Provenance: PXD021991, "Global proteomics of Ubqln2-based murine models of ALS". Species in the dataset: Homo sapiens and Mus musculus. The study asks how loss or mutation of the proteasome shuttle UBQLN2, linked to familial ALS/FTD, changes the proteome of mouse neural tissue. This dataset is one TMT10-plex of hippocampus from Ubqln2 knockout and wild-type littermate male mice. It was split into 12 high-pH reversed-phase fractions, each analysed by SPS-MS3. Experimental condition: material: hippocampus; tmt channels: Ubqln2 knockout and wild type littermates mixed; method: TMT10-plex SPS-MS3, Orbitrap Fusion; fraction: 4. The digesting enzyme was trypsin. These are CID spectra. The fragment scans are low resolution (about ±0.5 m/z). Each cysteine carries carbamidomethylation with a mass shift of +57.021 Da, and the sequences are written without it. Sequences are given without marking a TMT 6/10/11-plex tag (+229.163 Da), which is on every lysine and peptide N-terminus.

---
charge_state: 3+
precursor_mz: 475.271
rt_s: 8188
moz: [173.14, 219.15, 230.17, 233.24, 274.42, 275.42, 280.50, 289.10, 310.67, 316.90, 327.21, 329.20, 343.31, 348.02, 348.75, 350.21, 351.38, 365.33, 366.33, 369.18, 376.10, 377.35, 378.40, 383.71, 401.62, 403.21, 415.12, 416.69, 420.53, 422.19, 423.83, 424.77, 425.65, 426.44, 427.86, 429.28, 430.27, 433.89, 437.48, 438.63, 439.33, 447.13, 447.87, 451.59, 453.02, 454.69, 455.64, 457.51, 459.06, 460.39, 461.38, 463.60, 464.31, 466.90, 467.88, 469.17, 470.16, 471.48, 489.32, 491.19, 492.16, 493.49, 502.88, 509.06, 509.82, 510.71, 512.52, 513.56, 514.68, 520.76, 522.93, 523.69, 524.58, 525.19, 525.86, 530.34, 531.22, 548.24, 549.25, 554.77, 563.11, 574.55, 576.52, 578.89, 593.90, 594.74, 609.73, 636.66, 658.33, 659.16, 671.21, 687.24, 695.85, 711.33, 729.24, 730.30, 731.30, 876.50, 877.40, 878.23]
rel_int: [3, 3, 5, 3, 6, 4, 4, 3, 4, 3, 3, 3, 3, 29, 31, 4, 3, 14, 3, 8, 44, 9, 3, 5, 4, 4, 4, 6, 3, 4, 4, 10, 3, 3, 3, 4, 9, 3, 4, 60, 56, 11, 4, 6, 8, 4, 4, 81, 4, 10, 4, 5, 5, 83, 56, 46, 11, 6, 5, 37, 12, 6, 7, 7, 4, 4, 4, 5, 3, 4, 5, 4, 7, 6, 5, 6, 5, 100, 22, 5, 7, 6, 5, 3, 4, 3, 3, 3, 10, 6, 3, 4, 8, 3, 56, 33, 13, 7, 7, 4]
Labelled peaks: {"348.02": "y4 2+", "365.33": "b4 2+", "376.10": "y1", "438.63": "b5 2+", "469.17": "precursor-H2O 3+", "491.19": "y2", "492.16": "y2 iso1", "548.24": "y3", "549.25": "y3 iso1", "658.33": "b3", "729.24": "b4", "730.30": "b4 iso1"}
Putative peptide: LWEAFGDK
ID confidence: almost certain
Molecular formula: C62[13C]8H104N12[15N]2O17
Matched intensity: 39%
Bonds covered: 5 of 7
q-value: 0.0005
Protein's organism: Mus musculus